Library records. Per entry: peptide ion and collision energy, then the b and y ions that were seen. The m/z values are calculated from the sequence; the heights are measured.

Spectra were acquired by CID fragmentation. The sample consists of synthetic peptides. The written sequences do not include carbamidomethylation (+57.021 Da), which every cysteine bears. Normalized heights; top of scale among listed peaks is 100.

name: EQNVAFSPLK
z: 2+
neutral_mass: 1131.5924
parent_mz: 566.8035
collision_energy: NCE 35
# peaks
258.108 (2.1) [b2]
260.197 (0.5) [y2]
296.179 (0.1) [y5++]
357.250 (8.1) [y3]
372.151 (1.1) [b3]
381.231 (0.2) [y7++]
438.253 (1.6) [y8++]
444.282 (44.0) [y4]
471.220 (4.9) [b4]
502.282 (1.6) [y9++]
542.257 (2.2) [b5]
591.350 (29.7) [y5]
662.387 (100.0) [y6]
689.325 (4.0) [b6]
761.456 (4.8) [y7]
776.357 (1.5) [b7]
873.410 (0.3) [b8]
875.499 (10.7) [y8]
986.494 (1.2) [b9]
1003.557 (6.9) [y9]

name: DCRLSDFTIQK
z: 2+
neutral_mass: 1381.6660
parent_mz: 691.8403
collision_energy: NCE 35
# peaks
275.171 (2.1) [y2]
276.065 (0.4) [b2]
316.645 (0.1) [b5++]
374.158 (0.1) [b6++]
376.203 (0.1) [y6++]
388.255 (1.3) [y3]
432.166 (1.2) [b3]
476.261 (0.2) [y8++]
489.303 (3.5) [y4]
498.216 (1.4) [b8++]
545.250 (1.6) [b4]
554.311 (1.0) [y9++]
554.758 (1.0) [b9++]
618.788 (1.1) [b10++]
632.282 (5.3) [b5]
634.327 (100.0) [y10++]
636.372 (19.4) [y5]
747.309 (19.5) [b6]
751.398 (1.0) [y6]
838.430 (1.0) [y7]
894.377 (2.8) [b7]
951.515 (1.8) [y8]
995.425 (6.3) [b8]
1107.616 (0.2) [y9]
1108.509 (10.9) [b9]
1236.568 (7.2) [b10]

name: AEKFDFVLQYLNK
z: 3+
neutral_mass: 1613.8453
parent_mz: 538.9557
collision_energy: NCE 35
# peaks
165.095 (1.8) [b3++]
187.624 (0.8) [y3++]
201.087 (7.9) [b2]
261.156 (31.8) [y2]
269.155 (2.5) [y4++]
296.142 (2.1) [b5++]
329.182 (9.1) [b3]
333.184 (10.5) [y5++]
369.676 (6.7) [b6++]
374.240 (28.5) [y3]
389.727 (77.0) [y6++]
419.211 (49.2) [b7++]
439.261 (18.8) [y7++]
475.753 (84.4) [b8++]
476.250 (84.4) [b4]
512.795 (12.9) [y8++]
570.308 (4.7) [y9++]
591.277 (11.2) [b5]
621.314 (29.2) [b10++]
643.843 (6.8) [y10++]
665.362 (100.0) [y5]
677.856 (28.9) [b11++]
707.890 (10.9) [y11++]
734.877 (47.9) [b12++]
738.346 (33.3) [b6]
772.411 (1.7) [y12++]
778.446 (87.0) [y6]
837.414 (77.1) [b7]
877.514 (4.0) [y7]
950.498 (14.1) [b8]
1024.583 (0.5) [y8]
1078.557 (1.7) [b9]
1241.620 (0.3) [b10]

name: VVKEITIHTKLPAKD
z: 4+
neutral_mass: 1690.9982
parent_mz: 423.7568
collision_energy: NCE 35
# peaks
134.045 (1.1) [y1]
167.092 (0.1) [y3++]
199.144 (6.5) [b2]
215.618 (17.4) [y4++]
224.474 (0.1) [y6+++]
258.157 (0.2) [y7+++]
262.140 (3.6) [y2]
272.160 (8.1) [y5++]
285.186 (0.6) [b5++]
303.843 (5.6) [y8+++]
307.524 (0.3) [b8+++]
327.239 (2.3) [b3]
333.177 (3.4) [y3]
335.710 (2.4) [b6++]
336.208 (1.4) [y6++]
341.206 (2.2) [b9+++]
341.538 (2.2) [y9+++]
375.221 (4.4) [y10+++]
383.905 (4.4) [b10+++]
386.732 (4.3) [y7++]
412.915 (11.1) [y11+++]
430.230 (15.1) [y4]
455.261 (18.5) [y8++]
456.282 (4.6) [b4]
460.782 (3.7) [b8++]
477.629 (1.0) [b13+++]
498.628 (100.0) [y13+++]
511.803 (6.4) [y9++]
520.328 (8.2) [b14+++]
531.651 (43.0) [y14+++]
543.314 (4.1) [y5]
562.327 (10.2) [y10++]
569.366 (4.4) [b5]
575.353 (19.1) [b10++]
618.869 (4.2) [y11++]
631.895 (9.1) [b11++]
670.413 (3.7) [b6]
671.409 (1.9) [y6]
683.390 (11.7) [y12++]
715.940 (0.8) [b13++]
747.438 (0.7) [y13++]
772.456 (1.7) [y7]
783.497 (1.1) [b7]
909.515 (0.3) [y8]
920.556 (0.4) [b8]
1021.604 (0.3) [b9]
1022.599 (0.1) [y9]
1123.647 (0.1) [y10]
1149.699 (0.1) [b10]

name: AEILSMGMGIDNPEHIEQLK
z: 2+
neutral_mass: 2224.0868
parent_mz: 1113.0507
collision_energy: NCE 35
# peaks
314.171 (1.8) [b3]
388.255 (4.5) [y3]
427.255 (4.8) [b4]
514.287 (15.6) [b5]
517.298 (18.9) [y4]
630.382 (18.8) [y5]
645.328 (3.9) [b6]
696.859 (2.4) [y12++]
702.349 (14.1) [b7]
762.380 (1.7) [y13++]
767.441 (40.1) [y6]
790.891 (16.1) [y14++]
798.363 (3.0) [b15++]
833.390 (11.6) [b8]
854.905 (4.3) [b16++]
856.411 (22.8) [y15++]
890.411 (12.5) [b9]
896.484 (13.9) [y7]
899.927 (42.2) [y16++]
919.427 (5.7) [b17++]
956.469 (35.6) [y17++]
983.456 (8.6) [b18++]
993.536 (90.4) [y8]
1003.495 (13.6) [b10]
1013.011 (30.3) [y18++]
1039.998 (9.1) [b19++]
1077.532 (6.5) [y19++]
1118.522 (1.3) [b11]
1222.606 (84.1) [y10]
1232.565 (11.2) [b12]
1329.618 (0.7) [b13]
1335.690 (22.0) [y11]
1392.712 (100.0) [y12]
1458.660 (2.9) [b14]
1523.752 (28.8) [y13]
1580.774 (67.5) [y14]
1595.719 (21.1) [b15]
1708.803 (29.4) [b16]
1711.814 (17.0) [y15]
1798.846 (20.7) [y16]
1837.846 (18.9) [b17]
1911.930 (2.3) [y17]
1965.904 (7.2) [b18]

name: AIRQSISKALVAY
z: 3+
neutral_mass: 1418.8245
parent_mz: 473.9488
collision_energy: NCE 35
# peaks
171.118 (0.4) [b3++]
182.081 (21.3) [y1]
185.128 (0.4) [b2]
235.148 (0.3) [b4++]
253.118 (10.9) [y2]
278.664 (0.5) [b5++]
332.705 (0.1) [y6++]
335.206 (5.3) [b6++]
341.230 (1.5) [b3]
352.187 (2.0) [y3]
376.221 (1.2) [y7++]
378.722 (0.6) [b7++]
432.763 (0.5) [y8++]
442.769 (0.7) [b8++]
469.288 (0.1) [b4]
478.288 (0.1) [b9++]
534.830 (11.8) [b10++]
536.308 (0.6) [y5]
540.308 (0.1) [y10++]
556.320 (2.2) [b5]
584.364 (28.9) [b11++]
618.359 (3.4) [y11++]
619.883 (100.0) [b12++]
664.403 (0.6) [y6]
669.404 (5.5) [b6]
751.435 (9.2) [y7]
756.436 (1.9) [b7]
864.519 (0.1) [y8]
884.531 (0.1) [b8]
951.551 (0.1) [y9]
955.568 (0.1) [b9]

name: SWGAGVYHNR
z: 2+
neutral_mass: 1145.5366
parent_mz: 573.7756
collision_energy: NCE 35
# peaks
175.119 (3.2) [y1]
274.119 (22.6) [b2]
289.162 (13.5) [y2]
331.140 (24.8) [b3]
344.680 (2.1) [y5++]
373.191 (5.7) [y6++]
402.177 (9.6) [b4]
408.709 (9.3) [y7++]
426.221 (30.9) [y3]
437.220 (98.1) [y8++]
459.199 (4.4) [b5]
486.720 (1.8) [b9++]
530.260 (21.9) [y9++]
558.267 (10.5) [b6]
589.284 (78.4) [y4]
688.353 (16.3) [y5]
721.330 (3.4) [b7]
745.374 (75.1) [y6]
816.411 (19.9) [y7]
858.389 (11.8) [b8]
873.433 (100.0) [y8]
972.432 (5.0) [b9]
1059.512 (0.3) [y9]

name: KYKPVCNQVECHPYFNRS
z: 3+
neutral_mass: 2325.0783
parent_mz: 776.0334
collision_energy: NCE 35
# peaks
259.160 (0.2) [b4++]
262.135 (0.4) [y4++]
262.151 (0.4) [y2]
292.166 (8.6) [b2]
376.194 (1.6) [y3]
392.193 (2.0) [y6++]
420.261 (6.5) [b3]
460.722 (1.5) [y7++]
517.313 (0.8) [b4]
523.262 (5.2) [y4]
540.738 (3.7) [y8++]
559.295 (0.8) [b9++]
605.259 (2.0) [y9++]
616.382 (2.0) [b5]
623.816 (1.0) [b10++]
654.793 (3.7) [y10++]
686.326 (4.0) [y5]
703.831 (3.5) [b11++]
718.822 (3.4) [y11++]
772.361 (0.1) [b12++]
783.378 (36.3) [y6]
820.887 (1.4) [b13++]
855.859 (7.9) [y13++]
890.455 (0.9) [b7]
902.419 (3.6) [b14++]
905.393 (3.7) [y14++]
920.437 (5.6) [y7]
953.920 (100.0) [y15++]
1017.967 (15.6) [y16++]
1018.514 (15.6) [b8]
1080.468 (5.5) [y8]
1117.582 (1.9) [b9]
1209.511 (5.4) [y9]
1246.625 (2.9) [b10]
1308.579 (1.6) [y10]
1406.656 (0.9) [b11]
1436.638 (0.1) [y11]
1543.714 (0.4) [b12]
1550.681 (0.1) [y12]
1710.711 (0.1) [y13]

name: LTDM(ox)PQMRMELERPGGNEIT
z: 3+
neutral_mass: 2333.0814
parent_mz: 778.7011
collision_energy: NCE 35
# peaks
233.150 (1.2) [y2]
330.166 (1.8) [b3]
362.192 (0.5) [y3]
422.220 (0.4) [y8++]
476.235 (0.7) [y4]
477.201 (3.4) [b4]
495.231 (2.0) [b8++]
533.257 (1.5) [y5]
543.283 (0.2) [y10++]
560.751 (1.3) [b9++]
574.254 (0.7) [b5]
590.278 (0.5) [y6]
607.804 (1.3) [y11++]
625.272 (3.4) [b10++]
673.324 (3.9) [y12++]
681.814 (3.6) [b11++]
687.331 (17.6) [y7]
702.313 (100.0) [b6]
746.336 (7.1) [b12++]
751.375 (19.9) [y13++]
816.895 (2.5) [y14++]
824.386 (44.3) [b13++]
833.353 (2.8) [b7]
843.432 (5.9) [y8]
872.913 (2.9) [b14++]
880.925 (1.2) [y15++]
901.423 (2.4) [b15++]
929.451 (32.2) [y16++]
929.934 (32.2) [b16++]
972.474 (4.7) [y9]
989.454 (2.3) [b8]
1060.482 (30.0) [y18++]
1085.559 (3.3) [y10]
1108.019 (64.9) [b19++]
1111.006 (6.7) [y19++]
1120.495 (0.4) [b9]
1214.601 (0.6) [y11]
1249.537 (0.8) [b10]
1345.642 (0.3) [y12]
1362.621 (0.1) [b11]
1491.664 (0.5) [b12]